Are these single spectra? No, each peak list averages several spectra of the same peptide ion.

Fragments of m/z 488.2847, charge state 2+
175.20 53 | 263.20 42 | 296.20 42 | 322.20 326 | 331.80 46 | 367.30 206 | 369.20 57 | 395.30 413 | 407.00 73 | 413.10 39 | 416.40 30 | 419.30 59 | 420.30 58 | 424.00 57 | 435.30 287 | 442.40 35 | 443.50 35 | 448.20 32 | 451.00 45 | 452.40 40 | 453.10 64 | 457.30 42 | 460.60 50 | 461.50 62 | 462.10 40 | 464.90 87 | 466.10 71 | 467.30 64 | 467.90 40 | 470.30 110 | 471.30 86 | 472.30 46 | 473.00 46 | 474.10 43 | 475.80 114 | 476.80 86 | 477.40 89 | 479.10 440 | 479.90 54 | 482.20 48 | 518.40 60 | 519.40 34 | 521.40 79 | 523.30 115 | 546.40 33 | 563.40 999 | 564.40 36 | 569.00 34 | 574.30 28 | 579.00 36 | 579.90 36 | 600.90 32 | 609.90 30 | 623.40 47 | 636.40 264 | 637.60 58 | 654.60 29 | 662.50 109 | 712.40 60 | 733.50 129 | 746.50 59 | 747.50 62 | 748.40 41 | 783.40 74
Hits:
- ELAVQIFR [0.99]
Matched intensity: 58%
Protein match: Pre-mRNA-processing ATP-dependent RNA helicase prp11 (prp11, Q9P7C7)
Residues: 502-509
Species: Schizosaccharomyces pombe
Order not shown by the fragments: E1-L2
Assignments: 175.20 -> y1+; 296.20 -> b3-H2O+; 322.20 -> y2+; 367.30 -> y6++; 395.30 -> b4-H2O+; 435.30 -> y3+; 479.10 -> prec-H2O++; 523.30 -> b5-H2O+; 546.40 -> y4-NH3+; 563.40 -> y4+; 564.40 -> y4+ isotope; 636.40 -> b6-H2O+; 637.60 -> b6-H2O+ isotope; 662.50 -> y5+; 733.50 -> y6+; 783.40 -> b7-H2O+

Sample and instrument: Sample species: Schizosaccharomyces pombe. Fragmentation by CID. Fragment tolerance: 0.5 m/z.